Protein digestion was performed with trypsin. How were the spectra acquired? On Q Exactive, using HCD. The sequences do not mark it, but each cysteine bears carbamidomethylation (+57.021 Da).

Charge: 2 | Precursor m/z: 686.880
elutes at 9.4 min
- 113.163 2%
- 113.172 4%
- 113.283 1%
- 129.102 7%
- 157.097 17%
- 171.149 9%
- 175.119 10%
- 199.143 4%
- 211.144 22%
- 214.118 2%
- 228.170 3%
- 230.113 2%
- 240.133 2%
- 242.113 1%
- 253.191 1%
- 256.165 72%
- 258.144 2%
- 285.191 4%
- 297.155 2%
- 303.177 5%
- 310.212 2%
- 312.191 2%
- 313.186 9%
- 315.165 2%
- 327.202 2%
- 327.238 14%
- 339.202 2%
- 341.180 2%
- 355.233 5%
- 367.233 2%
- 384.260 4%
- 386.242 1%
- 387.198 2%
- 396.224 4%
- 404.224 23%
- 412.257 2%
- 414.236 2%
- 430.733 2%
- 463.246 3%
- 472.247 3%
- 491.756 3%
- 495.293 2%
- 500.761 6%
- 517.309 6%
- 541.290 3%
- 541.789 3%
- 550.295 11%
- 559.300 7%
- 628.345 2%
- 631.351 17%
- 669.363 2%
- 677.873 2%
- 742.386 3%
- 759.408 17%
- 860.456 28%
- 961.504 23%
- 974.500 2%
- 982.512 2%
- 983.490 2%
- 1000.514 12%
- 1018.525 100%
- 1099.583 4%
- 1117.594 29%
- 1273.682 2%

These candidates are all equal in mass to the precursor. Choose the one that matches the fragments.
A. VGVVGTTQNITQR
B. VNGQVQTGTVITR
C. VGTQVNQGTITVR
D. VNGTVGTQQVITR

VGVVGTTQNITQR (A). Series b and y, matched ions: 17 for A, 3 for B, 5 for C and 3 for D.

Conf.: confident, 99%
Annotated peaks: 129.102 -> a2; 157.097 -> b2; 171.149 -> int(VV-CO); 175.119 -> y1; 199.143 -> int(VV); 228.170 -> a3; 230.113 -> int(TQ); 240.133 -> int(VGT-H2O); 256.165 -> b3; 258.144 -> int(VGT); 303.177 -> y2; 313.186 -> int(GVVG); 327.238 -> a4; 355.233 -> b4; 384.260 -> a5; 387.198 -> y3-NH3; 404.224 -> y3; 412.257 -> b5; 430.733 -> y7++; 472.247 -> y8-H2O++; 495.293 -> b6-H2O; 500.761 -> y9-H2O++; 517.309 -> y4; 550.295 -> y10-H2O++; 559.300 -> y10++; 628.345 -> y12-H2O++; 631.351 -> y5; 677.873 -> parent-H2O++; 742.386 -> y6-NH3; 759.408 -> y6; 860.456 -> y7; 961.504 -> y8; 1000.514 -> y9-H2O; 1018.525 -> y9; 1099.583 -> y10-H2O; 1117.594 -> y10; 1273.682 -> y12